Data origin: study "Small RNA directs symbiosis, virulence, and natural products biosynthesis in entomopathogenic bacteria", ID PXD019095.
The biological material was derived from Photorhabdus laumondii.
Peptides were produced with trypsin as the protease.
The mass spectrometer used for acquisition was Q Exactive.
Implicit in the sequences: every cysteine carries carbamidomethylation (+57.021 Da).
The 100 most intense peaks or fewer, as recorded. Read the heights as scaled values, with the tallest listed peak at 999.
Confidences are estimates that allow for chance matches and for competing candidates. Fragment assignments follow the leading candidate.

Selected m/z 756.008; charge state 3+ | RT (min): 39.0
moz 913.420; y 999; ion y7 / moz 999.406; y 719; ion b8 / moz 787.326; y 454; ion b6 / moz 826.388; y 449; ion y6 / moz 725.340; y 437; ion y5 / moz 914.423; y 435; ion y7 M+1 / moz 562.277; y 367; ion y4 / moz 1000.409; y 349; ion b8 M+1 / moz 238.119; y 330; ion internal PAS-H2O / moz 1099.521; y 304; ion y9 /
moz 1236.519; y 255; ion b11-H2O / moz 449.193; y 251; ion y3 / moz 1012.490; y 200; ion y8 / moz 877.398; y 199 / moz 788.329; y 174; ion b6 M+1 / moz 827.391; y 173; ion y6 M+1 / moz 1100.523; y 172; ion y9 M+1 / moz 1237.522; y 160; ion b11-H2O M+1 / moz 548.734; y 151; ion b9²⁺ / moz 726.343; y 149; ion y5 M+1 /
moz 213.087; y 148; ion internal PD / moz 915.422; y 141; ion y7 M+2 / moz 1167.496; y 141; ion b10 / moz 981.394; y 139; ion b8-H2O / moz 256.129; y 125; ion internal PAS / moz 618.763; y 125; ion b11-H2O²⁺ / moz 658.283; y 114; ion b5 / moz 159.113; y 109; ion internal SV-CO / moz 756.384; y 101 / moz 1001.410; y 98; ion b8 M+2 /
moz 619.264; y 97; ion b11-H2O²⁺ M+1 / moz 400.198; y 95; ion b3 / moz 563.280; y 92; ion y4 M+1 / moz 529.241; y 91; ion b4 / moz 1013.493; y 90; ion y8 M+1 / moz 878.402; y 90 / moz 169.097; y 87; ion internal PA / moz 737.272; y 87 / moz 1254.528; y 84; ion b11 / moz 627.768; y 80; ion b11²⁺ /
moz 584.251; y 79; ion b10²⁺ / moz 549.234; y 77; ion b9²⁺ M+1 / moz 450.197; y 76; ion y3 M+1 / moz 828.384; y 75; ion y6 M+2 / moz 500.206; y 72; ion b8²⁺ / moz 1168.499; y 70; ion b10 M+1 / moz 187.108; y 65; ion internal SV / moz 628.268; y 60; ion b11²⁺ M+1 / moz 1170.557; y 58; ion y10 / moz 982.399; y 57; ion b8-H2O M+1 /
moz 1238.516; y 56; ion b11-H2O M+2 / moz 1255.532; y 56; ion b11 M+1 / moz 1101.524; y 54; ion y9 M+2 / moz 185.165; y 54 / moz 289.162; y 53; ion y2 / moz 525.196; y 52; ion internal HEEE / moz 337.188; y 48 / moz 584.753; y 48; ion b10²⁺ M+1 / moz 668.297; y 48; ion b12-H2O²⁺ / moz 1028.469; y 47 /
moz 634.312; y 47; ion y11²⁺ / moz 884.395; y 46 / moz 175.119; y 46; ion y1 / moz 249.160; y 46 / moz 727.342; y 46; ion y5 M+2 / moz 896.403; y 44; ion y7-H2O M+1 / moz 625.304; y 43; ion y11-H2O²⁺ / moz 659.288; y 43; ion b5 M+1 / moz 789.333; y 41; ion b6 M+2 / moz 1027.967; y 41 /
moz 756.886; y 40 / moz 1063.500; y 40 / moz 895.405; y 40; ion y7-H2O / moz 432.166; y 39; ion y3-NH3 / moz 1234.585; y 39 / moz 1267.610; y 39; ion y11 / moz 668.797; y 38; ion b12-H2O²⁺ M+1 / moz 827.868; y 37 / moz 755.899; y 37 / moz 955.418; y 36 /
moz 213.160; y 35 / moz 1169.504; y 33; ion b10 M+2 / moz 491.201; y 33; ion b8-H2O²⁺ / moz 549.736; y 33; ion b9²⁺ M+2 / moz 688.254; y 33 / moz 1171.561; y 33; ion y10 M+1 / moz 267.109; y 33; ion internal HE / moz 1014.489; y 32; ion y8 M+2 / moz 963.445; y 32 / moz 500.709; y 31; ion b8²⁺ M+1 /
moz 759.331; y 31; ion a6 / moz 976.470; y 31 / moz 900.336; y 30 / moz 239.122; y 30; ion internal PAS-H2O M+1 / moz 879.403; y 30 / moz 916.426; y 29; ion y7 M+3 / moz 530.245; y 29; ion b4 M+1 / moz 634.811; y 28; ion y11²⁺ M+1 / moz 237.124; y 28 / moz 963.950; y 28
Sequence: VYHEEEPDPASVSTYLCNR, 0.99
Modified residues: only the fixed ones
Theoretical neutral mass: 2265.0008 Da
Protein's organism: Photorhabdus laumondii
Neutral mass: 2265.002 Da